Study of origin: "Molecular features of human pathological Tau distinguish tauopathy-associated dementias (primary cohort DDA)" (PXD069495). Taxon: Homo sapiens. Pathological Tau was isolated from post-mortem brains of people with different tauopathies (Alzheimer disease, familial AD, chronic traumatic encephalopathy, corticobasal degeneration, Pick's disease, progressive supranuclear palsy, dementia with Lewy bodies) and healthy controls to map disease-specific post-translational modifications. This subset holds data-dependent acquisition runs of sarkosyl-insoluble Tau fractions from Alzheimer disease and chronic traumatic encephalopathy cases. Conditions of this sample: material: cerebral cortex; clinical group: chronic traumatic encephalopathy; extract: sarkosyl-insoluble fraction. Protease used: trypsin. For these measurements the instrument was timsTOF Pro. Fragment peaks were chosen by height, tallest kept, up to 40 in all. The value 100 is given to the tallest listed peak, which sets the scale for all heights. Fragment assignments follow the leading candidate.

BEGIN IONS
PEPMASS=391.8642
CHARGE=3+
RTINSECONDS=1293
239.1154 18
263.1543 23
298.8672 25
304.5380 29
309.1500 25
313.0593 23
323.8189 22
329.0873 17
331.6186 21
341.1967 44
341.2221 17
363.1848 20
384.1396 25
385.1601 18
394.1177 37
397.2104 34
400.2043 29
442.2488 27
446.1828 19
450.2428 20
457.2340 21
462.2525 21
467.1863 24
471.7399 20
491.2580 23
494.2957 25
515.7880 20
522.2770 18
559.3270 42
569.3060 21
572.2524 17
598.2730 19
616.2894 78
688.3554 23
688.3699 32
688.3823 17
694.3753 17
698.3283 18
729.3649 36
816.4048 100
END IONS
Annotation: y3 +HGK at 341.1967 | y4 +T at 442.2488 | y5 +C(pam) at 616.2894 | y6 +L at 729.3649 | y7 +S at 816.4048 | y8 2+ +P at 457.2340 | y5-H2O at 598.2730 | b5-CH4SO at 494.2957
Likeliest peptide: M(ox)IPSLC(pam)THGK
Assignment confidence: confident, 99%
Alternatives: nothing close
Modifications: oxidation on M1 and propionamide on C6
Molecular formula: C49H84N14O15S2
Calculated mass: 1172.5682 Da
Precursor mass error: +2.2 ppm
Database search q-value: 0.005
Protein: Fibrillin-1 (FBN1, P35555)
Neutral mass: 1172.571 Da
Residues the ladder does not order: M1-I2, H8-K10